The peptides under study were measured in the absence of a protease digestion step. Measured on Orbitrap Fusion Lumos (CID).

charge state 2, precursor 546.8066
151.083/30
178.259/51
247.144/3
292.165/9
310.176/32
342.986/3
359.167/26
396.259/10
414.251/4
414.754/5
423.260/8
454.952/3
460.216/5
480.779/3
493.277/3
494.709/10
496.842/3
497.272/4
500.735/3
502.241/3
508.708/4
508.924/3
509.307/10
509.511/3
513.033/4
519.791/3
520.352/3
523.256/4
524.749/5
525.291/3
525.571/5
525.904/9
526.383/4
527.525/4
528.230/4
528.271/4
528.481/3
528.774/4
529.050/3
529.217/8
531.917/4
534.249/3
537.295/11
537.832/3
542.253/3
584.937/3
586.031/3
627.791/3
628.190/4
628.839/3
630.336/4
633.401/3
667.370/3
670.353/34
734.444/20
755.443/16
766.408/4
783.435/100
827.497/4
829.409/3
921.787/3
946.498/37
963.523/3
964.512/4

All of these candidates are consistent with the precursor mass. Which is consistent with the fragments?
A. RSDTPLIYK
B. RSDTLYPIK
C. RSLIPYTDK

Choice A, RSDTPLIYK.

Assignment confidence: 99%
Labelled peaks: 310.18 [y2] | 423.26 [y3] | 633.40 [y5] | 734.44 [y6] | 359.17 [b3] | 460.22 [b4] | 670.35 [b6] | 783.44 [b7] | 946.50 [b8] | 292.17 [y2-H2O] | 766.41 [b7-NH3] | 755.44 [a7]